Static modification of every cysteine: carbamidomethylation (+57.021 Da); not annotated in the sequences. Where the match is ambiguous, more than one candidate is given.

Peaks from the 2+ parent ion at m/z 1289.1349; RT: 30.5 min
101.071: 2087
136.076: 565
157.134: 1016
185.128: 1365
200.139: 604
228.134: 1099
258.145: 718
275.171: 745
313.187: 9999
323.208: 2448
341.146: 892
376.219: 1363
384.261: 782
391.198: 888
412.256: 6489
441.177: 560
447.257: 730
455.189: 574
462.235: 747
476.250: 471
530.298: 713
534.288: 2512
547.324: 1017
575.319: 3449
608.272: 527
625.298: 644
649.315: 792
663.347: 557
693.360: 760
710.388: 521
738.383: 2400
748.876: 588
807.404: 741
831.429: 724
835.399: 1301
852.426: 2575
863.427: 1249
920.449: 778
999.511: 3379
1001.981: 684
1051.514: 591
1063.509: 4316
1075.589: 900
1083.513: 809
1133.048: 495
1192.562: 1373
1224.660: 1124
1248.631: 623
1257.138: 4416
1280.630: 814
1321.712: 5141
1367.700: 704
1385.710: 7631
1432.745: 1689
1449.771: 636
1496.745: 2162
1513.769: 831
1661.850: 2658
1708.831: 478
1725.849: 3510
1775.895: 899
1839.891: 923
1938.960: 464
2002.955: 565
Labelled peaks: 275.171 -> y2 +QK; 376.219 -> y3 +T; 447.257 -> y4 +A; 534.288 -> y5 +S; 649.315 -> y6 +D; 1063.509 -> y10; 1385.710 -> y13 +PPK; 693.360 -> y13++; 1513.769 -> y14 +Q; 1725.849 -> y16 +PD; 863.427 -> y16++; 1839.891 -> y17 +N; 920.449 -> y17++; 2002.955 -> y18 +Y; 1001.981 -> y18++; 1083.513 -> y19++ +Y; 1133.048 -> y20++ +V; 185.128 -> b2 +AI; 313.187 -> b3 +Q; 412.256 -> b4 +V; 575.319 -> b5 +Y; 738.383 -> b6 +Y; 852.426 -> b7 +N; 1192.562 -> b10 +PDQ; 258.145 -> y2-NH3; 999.511 -> y10-CH4SO; 1224.660 -> y12-CH4SO; 1321.712 -> y13-CH4SO; 1367.700 -> y13-H2O; 1449.771 -> y14-CH4SO; 1661.850 -> y16-CH4SO; 1708.831 -> y16-NH3; 831.429 -> y16-CH4SO++; 1775.895 -> y17-CH4SO; 1938.960 -> y18-CH4SO; 1051.514 -> y19-CH4SO++; 835.399 -> b7-NH3; 1496.745 -> b13-H2O; 748.876 -> b13-H2O++; 157.134 -> a2; 384.261 -> a4; 547.324 -> a5; 710.388 -> a6; 1257.138 -> p-CH4SO++; 1280.630 -> p-NH3++; 200.139 -> int(QV-CO); 228.134 -> int(QV); 323.208 -> int(PPK); 341.146 -> int(PDQ); 391.198 -> int(QVY); 441.177 -> int(YYN); 455.189 -> int(NPDQ); 663.347 -> int(PDQPPK); 101.071 -> imm(Q); 136.076 -> imm(Y)
Sequences that fit:
1. AIQVYYNPDQPPKPGM[Oxidation]IDSATQK: 98%
Molecular formula: C114H177N29O37S
Calculated mass: 2576.2581 Da
Error: -1.1 ppm
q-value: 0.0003
From protein: Fibrinogen gamma chain (Fgg, Q8VCM7)
Location: 88-110
Protein's organism: Mus musculus
Measured neutral mass: 2576.255 Da

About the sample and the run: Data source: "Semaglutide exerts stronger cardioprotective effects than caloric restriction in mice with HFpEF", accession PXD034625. Sample organism: Mus musculus. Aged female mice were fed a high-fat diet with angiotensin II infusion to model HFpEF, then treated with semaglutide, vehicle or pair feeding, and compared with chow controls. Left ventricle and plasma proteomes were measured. The digesting enzyme was trypsin. Fragmentation mode: HCD.